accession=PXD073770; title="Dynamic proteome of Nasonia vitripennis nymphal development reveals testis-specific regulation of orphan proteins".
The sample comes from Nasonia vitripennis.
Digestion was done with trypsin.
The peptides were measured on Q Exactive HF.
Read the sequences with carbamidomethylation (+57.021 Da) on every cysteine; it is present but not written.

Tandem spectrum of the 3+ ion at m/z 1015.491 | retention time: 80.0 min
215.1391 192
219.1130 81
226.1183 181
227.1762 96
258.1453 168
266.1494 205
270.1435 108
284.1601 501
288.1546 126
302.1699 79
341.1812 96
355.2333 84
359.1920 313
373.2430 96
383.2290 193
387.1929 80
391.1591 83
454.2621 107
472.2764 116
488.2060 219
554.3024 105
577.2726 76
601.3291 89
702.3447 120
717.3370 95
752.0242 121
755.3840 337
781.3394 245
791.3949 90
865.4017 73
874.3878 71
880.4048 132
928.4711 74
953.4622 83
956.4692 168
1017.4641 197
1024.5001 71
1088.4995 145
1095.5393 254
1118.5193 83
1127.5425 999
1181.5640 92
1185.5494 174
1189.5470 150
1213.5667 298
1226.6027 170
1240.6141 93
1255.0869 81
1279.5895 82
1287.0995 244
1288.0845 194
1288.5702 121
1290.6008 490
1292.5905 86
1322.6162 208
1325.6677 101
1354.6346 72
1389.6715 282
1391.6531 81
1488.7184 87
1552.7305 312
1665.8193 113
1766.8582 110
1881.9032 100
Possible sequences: {"ITSVAFGDPQFDTLYVTTAHVGM(ox)TAEEK": "firm, 99%"}
Calculated mass: 3043.4485 Da | Backbone bonds with an ion: 18 of 27 | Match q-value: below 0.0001 | From protein: Regucalcin (100113493, A0A7M7R298) | Position in protein: 253-280 | Taxon: Nasonia vitripennis | Measured neutral mass: 3043.451 Da | Residues the ladder does not order: I1-T2, G7-D8, P9-F11, G22-M23, T24-K28
Fragment assignments: [(215.1391, "b(2)"), (219.1130, "int. AF"), (226.1183, "int. PQ"), (258.1453, "y(2)-18"), (270.1435, "int. TSV-18"), (284.1601, "b(3)-18"), (288.1546, "int. TSV"), (302.1699, "b(3)"), (359.1920, "int. TSVA"), (383.2290, "b(4)-18"), (387.1929, "y(3)-18"), (391.1591, "int. QFD"), (454.2621, "b(5)-18"), (472.2764, "b(5)"), (577.2726, "y(5)"), (601.3291, "b(6)-18"), (702.3447, "int. PQFDTL"), (717.3370, "y(7)-64"), (781.3394, "y(7)"), (791.3949, "b(8)"), (880.4048, "y(8)"), (953.4622, "y(9)-64"), (1017.4641, "y(9)"), (1024.5001, "y(10)-64"), (1088.4995, "y(10)"), (1095.5393, "y(20)-64^2"), (1118.5193, "y(20)-18^2"), (1127.5425, "y(20)^2"), (1181.5640, "y(22)-64^2"), (1189.5470, "y(11)"), (1213.5667, "y(22)^2"), (1226.6027, "y(12)-64"), (1287.0995, "y(23)^2"), (1290.6008, "y(12)"), (1322.6162, "y(24)^2"), (1325.6677, "y(13)-64"), (1389.6715, "y(13)"), (1552.7305, "y(14)"), (1665.8193, "y(15)"), (1766.8582, "y(16)"), (1881.9032, "y(17)")]